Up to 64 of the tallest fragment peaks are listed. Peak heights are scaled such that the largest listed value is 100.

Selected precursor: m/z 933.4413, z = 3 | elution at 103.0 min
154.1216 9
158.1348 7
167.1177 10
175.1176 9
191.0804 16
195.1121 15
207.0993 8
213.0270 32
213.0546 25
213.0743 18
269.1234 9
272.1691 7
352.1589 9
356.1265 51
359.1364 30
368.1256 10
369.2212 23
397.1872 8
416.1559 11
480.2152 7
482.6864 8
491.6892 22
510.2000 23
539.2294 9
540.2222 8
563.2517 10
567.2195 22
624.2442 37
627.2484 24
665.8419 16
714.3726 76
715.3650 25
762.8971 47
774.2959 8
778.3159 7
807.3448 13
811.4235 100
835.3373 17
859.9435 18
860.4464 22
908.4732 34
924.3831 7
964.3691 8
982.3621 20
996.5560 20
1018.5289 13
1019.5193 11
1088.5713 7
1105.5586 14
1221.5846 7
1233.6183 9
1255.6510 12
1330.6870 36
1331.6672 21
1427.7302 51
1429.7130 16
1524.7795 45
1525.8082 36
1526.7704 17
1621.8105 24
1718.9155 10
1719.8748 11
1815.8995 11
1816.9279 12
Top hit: QPM[Oxidation]PGGGPGGMPPPPPPGASGGGGGGPPLPPR
Certainty: good
Mods: oxidation on M3
Elemental formula: C122H188N36O36S2
Precursor error: -14.6 ppm
Share of listed intensity explained: 61%
Cleavages seen: 12 of 31
From protein: Splicing factor 3A subunit 1 (CHLRE_06g307450v5, A0A2K3DRF1)
Protein positions: 699-730
Organism: Chlamydomonas reinhardtii
Neutral mass: 2797.302 Da
Explained peaks: internal-PP-CO 167.1177, y1 175.1176, internal-PP 195.1121, internal-PGGG 269.1234, y2 272.1691, b3-NH3 356.1265, internal-M[Oxidation]PGG 359.1364, y3 369.2212, b5-NH3 510.2000, b6-NH3 567.2195, b7-NH3 624.2442, y16²⁺ 665.8419, y17²⁺ 714.3726, y18²⁺ 762.8971, b9-NH3 778.3159, y19²⁺ 811.4235, b10-NH3 835.3373, y20²⁺ 859.9435, y20²⁺ 13C 860.4464, y21²⁺ 908.4732, y12 1018.5289, y13 1105.5586, y15 1233.6183, y16 1330.6870, y17 1427.7302, y18 1524.7795, y19 1621.8105, y20 1718.9155

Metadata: In terms of species, the sample is from Chlamydomonas reinhardtii. The sample: material: cells; extract: N-terminal peptides enriched by strong cation exchange; mix: wild type (light label) and metacaspase mutant (heavy label). Digestion was done with trypsin. MS instrument: Q Exactive HF | fragmentation: HCD.